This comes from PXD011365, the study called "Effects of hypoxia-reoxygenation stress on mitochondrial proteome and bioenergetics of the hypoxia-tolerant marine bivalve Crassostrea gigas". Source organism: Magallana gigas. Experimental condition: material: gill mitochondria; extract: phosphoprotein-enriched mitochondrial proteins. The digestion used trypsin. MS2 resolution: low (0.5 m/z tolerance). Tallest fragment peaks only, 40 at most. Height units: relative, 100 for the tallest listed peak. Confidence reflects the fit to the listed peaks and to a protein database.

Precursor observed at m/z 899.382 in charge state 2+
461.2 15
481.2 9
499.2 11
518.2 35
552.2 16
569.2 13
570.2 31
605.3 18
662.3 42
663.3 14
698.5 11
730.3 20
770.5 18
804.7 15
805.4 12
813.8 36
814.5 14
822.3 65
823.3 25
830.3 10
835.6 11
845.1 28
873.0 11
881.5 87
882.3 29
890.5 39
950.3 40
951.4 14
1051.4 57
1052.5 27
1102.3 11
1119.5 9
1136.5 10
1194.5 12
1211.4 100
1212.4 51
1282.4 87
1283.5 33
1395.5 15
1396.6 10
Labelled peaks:
  461.2 y4
  518.2 y5 +G
  605.3 y6 +S
  662.3 y7 +G
  822.3 y8 +C[Carbamidomethyl]
  950.3 y9 +Q
  1051.4 y10 +T
  1211.4 y11 +C[Carbamidomethyl]
  1282.4 y12 +A
  1395.5 y13 +L
  698.5 y13²⁺
  770.5 y15²⁺ +GS
  813.8 y16²⁺ +S
  1136.5 b11
  1194.5 y11-NH3
  499.2 b6-NH3
  569.2 b7-H2O
  570.2 b7-NH3
  730.3 b8-NH3
  830.3 b9-H2O
  1119.5 b11-NH3
  890.5 precursor-H2O²⁺
  663.3 y7 isotope
  823.3 y8 isotope
  951.4 y9 isotope
  1052.5 y10 isotope
  1212.4 y11 isotope
  1283.5 y12 isotope
  1396.6 y13 isotope
Match: GNSGSLAC[Carbamidomethyl]TQC[Carbamidomethyl]GSGGTQR - confident
Modifications: carbamidomethylation on C8 and carbamidomethylation on C11 | Calculated mass: 1796.7530 Da | Intensity explained: 78% | Cleavages seen: 12 of 17 | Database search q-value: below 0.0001 | Neutral mass: 1796.749 Da | Order taken from the database: G1-N2, G4-S5, G15-R18